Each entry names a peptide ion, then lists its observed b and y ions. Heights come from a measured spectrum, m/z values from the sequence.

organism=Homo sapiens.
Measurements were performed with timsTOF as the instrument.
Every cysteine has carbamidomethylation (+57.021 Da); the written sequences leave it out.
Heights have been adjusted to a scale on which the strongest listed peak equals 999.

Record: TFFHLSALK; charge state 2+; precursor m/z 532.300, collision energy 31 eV
418.266 ; intensité 722 <y4>
531.350 ; intensité 999 <y5>
533.251 ; intensité 433 <b4>
646.335 ; intensité 842 <b5>
668.409 ; intensité 842 <y6>
733.367 ; intensité 710 <b6>
804.404 ; intensité 301 <b7>
815.477 ; intensité 662 <y7>

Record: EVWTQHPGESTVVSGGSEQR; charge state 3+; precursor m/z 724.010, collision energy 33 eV
410.201 ; intensité 905 <y8^2+>
516.245 ; intensité 358 <b4>
519.252 ; intensité 792 <y4>
576.259 ; intensité 462 <b10^2+>
576.274 ; intensité 999 <y5>
633.295 ; intensité 519 <y6>
644.304 ; intensité 858 <b5>
720.327 ; intensité 735 <y7>
781.363 ; intensité 415 <b6>
797.878 ; intensité 650 <b15^2+>
819.396 ; intensité 471 <y8>
971.456 ; intensité 462 <y18^2+>
1252.559 ; intensité 556 <b11>

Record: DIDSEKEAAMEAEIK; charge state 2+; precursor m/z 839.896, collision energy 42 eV
229.118 ; intensité 943 <b2>
389.239 ; intensité 747 <y3>
431.177 ; intensité 430 <b4>
460.277 ; intensité 177 <y4>
688.315 ; intensité 635 <b6>
720.360 ; intensité 439 <y6>
862.434 ; intensité 999 <y8>
888.395 ; intensité 373 <b8>
991.477 ; intensité 93 <y9>
1119.571 ; intensité 84 <y10>
1219.515 ; intensité 261 <b11>
1419.594 ; intensité 570 <b13>

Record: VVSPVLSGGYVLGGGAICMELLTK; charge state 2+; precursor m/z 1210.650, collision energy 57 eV
383.229 ; intensité 893 <b4>
474.329 ; intensité 529 <y4>
482.297 ; intensité 940 <b5>
595.381 ; intensité 752 <b6>
682.413 ; intensité 999 <b7>
796.456 ; intensité 658 <b9>
959.520 ; intensité 670 <b10>
1078.563 ; intensité 729 <y9>
1171.672 ; intensité 540 <b12>
1192.606 ; intensité 212 <y11>
1249.628 ; intensité 129 <y12>
1362.712 ; intensité 505 <y13>

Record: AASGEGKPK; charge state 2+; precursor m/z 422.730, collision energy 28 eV
372.261 ; intensité 523 <y3>
429.282 ; intensité 314 <y4>
558.325 ; intensité 779 <y5>
615.346 ; intensité 279 <y6>
702.378 ; intensité 999 <y7>

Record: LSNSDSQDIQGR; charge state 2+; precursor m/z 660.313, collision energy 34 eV
315.166 ; intensité 772 <b3>
360.199 ; intensité 518 <y3>
402.198 ; intensité 599 <b4>
473.283 ; intensité 345 <y4>
588.310 ; intensité 772 <y5>
604.257 ; intensité 999 <b6>
716.369 ; intensité 826 <y6>
803.401 ; intensité 772 <y7>
847.343 ; intensité 726 <b8>
918.428 ; intensité 272 <y8>
1005.460 ; intensité 500 <y9>
1088.485 ; intensité 726 <b10>
1119.503 ; intensité 436 <y10>
1206.535 ; intensité 972 <y11>

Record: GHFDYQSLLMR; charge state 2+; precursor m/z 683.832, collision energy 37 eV
195.088 ; intensité 784 <b2>
342.156 ; intensité 999 <b3>
419.243 ; intensité 718 <y3>
457.183 ; intensité 442 <b4>
532.328 ; intensité 315 <y4>
619.360 ; intensité 543 <y5>
620.246 ; intensité 422 <b5>
747.418 ; intensité 463 <y6>
748.305 ; intensité 375 <b6>
835.337 ; intensité 268 <b7>
910.482 ; intensité 623 <y7>
1025.508 ; intensité 650 <y8>
1061.505 ; intensité 463 <b9>
1172.577 ; intensité 255 <y9>
1192.546 ; intensité 275 <b10>

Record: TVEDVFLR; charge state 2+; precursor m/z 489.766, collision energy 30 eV
288.203 ; intensité 472 <y2>
330.166 ; intensité 519 <b3>
435.271 ; intensité 433 <y3>
534.340 ; intensité 999 <y4>
649.367 ; intensité 590 <y5>
778.409 ; intensité 834 <y6>
877.478 ; intensité 795 <y7>

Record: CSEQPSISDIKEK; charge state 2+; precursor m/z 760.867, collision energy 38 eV
276.155 ; intensité 984 <y2>
404.250 ; intensité 565 <y3>
505.171 ; intensité 883 <b4>
517.334 ; intensité 507 <y4>
632.361 ; intensité 463 <y5>
719.393 ; intensité 883 <y6>
802.340 ; intensité 767 <b7>
832.477 ; intensité 869 <y7>
919.509 ; intensité 999 <y8>
1016.562 ; intensité 753 <y9>
1144.621 ; intensité 348 <y10>
1245.578 ; intensité 594 <b11>

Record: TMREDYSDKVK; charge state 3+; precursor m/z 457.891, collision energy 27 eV
374.276 ; intensité 619 <y3>
489.303 ; intensité 721 <y4>
576.335 ; intensité 999 <y5>
633.266 ; intensité 860 <b5>
635.808 ; intensité 455 <y10^2+>
796.329 ; intensité 519 <b6>